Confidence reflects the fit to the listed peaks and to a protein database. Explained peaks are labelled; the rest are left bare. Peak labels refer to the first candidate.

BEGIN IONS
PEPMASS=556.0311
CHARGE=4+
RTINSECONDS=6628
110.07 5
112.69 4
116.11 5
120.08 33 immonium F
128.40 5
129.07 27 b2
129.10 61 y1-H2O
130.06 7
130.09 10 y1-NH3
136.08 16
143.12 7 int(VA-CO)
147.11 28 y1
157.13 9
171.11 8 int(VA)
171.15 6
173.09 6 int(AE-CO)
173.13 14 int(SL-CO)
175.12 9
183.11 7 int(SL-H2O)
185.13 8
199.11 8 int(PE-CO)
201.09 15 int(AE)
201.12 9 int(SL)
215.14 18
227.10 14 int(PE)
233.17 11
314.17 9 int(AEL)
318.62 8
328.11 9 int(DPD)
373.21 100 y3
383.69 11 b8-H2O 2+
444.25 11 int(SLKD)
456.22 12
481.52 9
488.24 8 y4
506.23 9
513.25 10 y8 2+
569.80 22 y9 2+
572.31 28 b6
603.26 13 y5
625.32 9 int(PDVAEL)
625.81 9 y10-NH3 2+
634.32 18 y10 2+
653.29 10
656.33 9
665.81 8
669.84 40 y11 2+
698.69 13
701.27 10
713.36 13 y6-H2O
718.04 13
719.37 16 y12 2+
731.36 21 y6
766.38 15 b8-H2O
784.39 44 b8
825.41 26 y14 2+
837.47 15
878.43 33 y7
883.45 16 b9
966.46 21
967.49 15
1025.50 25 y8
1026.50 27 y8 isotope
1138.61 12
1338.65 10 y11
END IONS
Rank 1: AGSLKDPDVAELFFKDDPEK, 0.99
Calculated monoisotopic mass: 2220.0950 Da | Backbone bonds with an ion: 13 of 19 | Organism: Homo sapiens | Order not shown by the fragments: A1-G2, S3-D6, P7-D8, P18-E19

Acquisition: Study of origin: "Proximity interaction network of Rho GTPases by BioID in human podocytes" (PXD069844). The sample comes from Homo sapiens. Sample details: material: immortalized podocytes, streptavidin pulldown; treatment: BioID bait Rac1; genotype: wild type. The proteins had been digested by trypsin. The spectra were recorded on Orbitrap Fusion.